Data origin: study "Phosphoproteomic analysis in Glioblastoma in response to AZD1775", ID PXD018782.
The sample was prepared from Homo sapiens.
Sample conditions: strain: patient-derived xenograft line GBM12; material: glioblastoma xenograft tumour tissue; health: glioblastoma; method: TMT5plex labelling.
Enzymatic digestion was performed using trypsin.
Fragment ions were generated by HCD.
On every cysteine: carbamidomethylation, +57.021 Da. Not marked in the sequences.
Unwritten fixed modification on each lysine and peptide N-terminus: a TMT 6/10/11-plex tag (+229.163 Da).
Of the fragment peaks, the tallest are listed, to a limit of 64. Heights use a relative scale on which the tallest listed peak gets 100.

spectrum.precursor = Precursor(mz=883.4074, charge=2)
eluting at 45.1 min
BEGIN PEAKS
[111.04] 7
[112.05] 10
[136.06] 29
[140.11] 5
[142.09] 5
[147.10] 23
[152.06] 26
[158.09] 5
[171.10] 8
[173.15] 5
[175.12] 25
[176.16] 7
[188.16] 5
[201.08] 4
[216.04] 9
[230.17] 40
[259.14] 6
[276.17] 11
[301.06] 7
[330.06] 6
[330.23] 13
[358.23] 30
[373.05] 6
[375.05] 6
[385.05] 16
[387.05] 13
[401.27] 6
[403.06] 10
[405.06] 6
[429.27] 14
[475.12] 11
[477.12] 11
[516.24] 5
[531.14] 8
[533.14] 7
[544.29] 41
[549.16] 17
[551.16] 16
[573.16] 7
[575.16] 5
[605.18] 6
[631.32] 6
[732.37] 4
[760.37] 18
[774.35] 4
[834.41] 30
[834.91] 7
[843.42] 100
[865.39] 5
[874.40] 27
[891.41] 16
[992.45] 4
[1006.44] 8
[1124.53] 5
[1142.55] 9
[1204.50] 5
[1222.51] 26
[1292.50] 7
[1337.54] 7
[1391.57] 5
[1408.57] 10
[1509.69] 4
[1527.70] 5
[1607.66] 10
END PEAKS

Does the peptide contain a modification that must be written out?
Yes, namely phosphorylation on Y9.

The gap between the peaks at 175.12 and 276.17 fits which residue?
The gap is 101.05, which matches threonine (T), residue mass 101.05.

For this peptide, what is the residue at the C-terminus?
R (arginine).

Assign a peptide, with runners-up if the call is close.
{"QADSEMTGY[Phospho]VVTR": 0.99}

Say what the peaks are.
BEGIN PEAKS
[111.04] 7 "?"
[112.05] 10 "?"
[136.06] 29 "?"
[140.11] 5 "?"
[142.09] 5 "?"
[147.10] 23 "?"
[152.06] 26 "?"
[158.09] 5 "y1-NH3"
[171.10] 8 "?"
[173.15] 5 "?"
[175.12] 25 "y1"
[176.16] 7 "?"
[188.16] 5 "?"
[201.08] 4 "?"
[216.04] 9 "immonium Y(ph)"
[230.17] 40 "whole tag"
[259.14] 6 "y2-NH3"
[276.17] 11 "y2"
[301.06] 7 "?"
[330.06] 6 "?"
[330.23] 13 "a1"
[358.23] 30 "b1"
[373.05] 6 "?"
[375.05] 6 "?"
[385.05] 16 "?"
[387.05] 13 "?"
[401.27] 6 "a2"
[403.06] 10 "?"
[405.06] 6 "?"
[429.27] 14 "b2"
[475.12] 11 "?"
[477.12] 11 "?"
[516.24] 5 "?"
[531.14] 8 "?"
[533.14] 7 "MTGY[Phospho] internal"
[544.29] 41 "b3"
[549.16] 17 "?"
[551.16] 16 "?"
[573.16] 7 "?"
[575.16] 5 "?"
[605.18] 6 "?"
[631.32] 6 "b4"
[732.37] 4 "a5"
[760.37] 18 "b5"
[774.35] 4 "y6"
[834.41] 30 "precursor-H3PO4^2"
[834.91] 7 "?"
[843.42] 100 "?"
[865.39] 5 "?"
[874.40] 27 "precursor-H2O^2"
[891.41] 16 "b6"
[992.45] 4 "b7"
[1006.44] 8 "y8"
[1124.53] 5 "?"
[1142.55] 9 "?"
[1204.50] 5 "y10-H2O"
[1222.51] 26 "y10"
[1292.50] 7 "b9"
[1337.54] 7 "y11"
[1391.57] 5 "b10"
[1408.57] 10 "y12"
[1509.69] 4 "?"
[1527.70] 5 "?"
[1607.66] 10 "?"
END PEAKS

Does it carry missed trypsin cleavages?
Missed sites: 0.

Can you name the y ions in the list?
y1, y2, y6, y8, y10, y11 and y12.

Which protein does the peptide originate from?
Mitogen-activated protein kinase 12 (MAPK12, P53778), residues 177 to 189.

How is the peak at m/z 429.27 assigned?
You are looking at b2 at m/z 429.27, which corresponds to the first 2 residues (QA), charge 1+.